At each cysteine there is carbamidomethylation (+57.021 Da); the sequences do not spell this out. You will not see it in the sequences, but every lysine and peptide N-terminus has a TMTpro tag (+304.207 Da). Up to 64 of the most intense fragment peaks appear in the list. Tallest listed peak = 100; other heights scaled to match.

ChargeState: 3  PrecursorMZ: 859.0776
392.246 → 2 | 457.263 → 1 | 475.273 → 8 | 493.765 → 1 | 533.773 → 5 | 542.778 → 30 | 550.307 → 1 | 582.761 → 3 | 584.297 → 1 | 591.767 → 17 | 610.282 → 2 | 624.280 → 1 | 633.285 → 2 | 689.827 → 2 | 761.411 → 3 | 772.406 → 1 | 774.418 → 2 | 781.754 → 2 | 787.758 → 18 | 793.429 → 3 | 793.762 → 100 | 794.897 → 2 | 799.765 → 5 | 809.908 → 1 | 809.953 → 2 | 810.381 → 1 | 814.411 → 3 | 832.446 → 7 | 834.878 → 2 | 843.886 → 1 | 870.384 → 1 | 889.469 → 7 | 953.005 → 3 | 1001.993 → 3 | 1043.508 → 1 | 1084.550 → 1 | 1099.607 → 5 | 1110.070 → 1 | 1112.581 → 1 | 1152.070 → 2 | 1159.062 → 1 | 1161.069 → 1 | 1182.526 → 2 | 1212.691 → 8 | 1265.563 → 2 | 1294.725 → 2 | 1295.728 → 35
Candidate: SPSGGAAGPLLT(ph)PSQS(ph)LDGSRR
Chance of being right: 80%
Could also be: SPSGGAAGPLLT(ph)PSQSLDGS(ph)RR (prob. 5%); SPSGGAAGPLLT(ph)PS(ph)QSLDGSRR (prob. 5%)
Localization is not certain.
From protein: BTB/POZ domain-containing protein KCTD12 (Kctd12, Q6WVG3) | Location: 187-208
Fragment assignments (top candidate): 392.246 -> b1, 457.263 -> y4-H2O, 475.273 -> y4, 542.778 -> y10-H3PO4 2+, 582.761 -> y10-H2O 2+, 591.767 -> y10 2+, 633.285 -> y11-H3PO4 2+, 689.827 -> y12-H3PO4 2+, 761.411 -> b6, 772.406 -> y7-H3PO4, 794.897 -> y14-H3PO4 2+, 832.446 -> b7, 834.878 -> y14-H2O 2+, 843.886 -> y14 2+, 870.384 -> y7, 889.469 -> b8, 1043.508 -> y21-H3PO4 2+, 1084.550 -> y10-H3PO4, 1099.607 -> b10, 1152.070 -> b21-H3PO4 2+, 1182.526 -> y10, 1212.691 -> b11, 1265.563 -> y11-H3PO4, 1295.728 -> b12-H3PO4

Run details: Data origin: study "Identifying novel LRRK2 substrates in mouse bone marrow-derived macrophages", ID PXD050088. The specimen is from Mus musculus. The study asks how the Parkinson's disease-linked LRRK2 G2019S variant, and a kinase-dead D1994A mutant, change LRRK2 substrate phosphorylation in mouse bone marrow-derived macrophages after lysosomal damage. Wild-type and mutant macrophages, untreated or treated with LLOMe, were compared by TMTpro 16-plex proteomics and phosphoproteomics with four replicates per condition. The sample: material: bone marrow-derived macrophages. The proteins were cleaved with trypsin. Instrument: Orbitrap Eclipse; fragmentation: CID.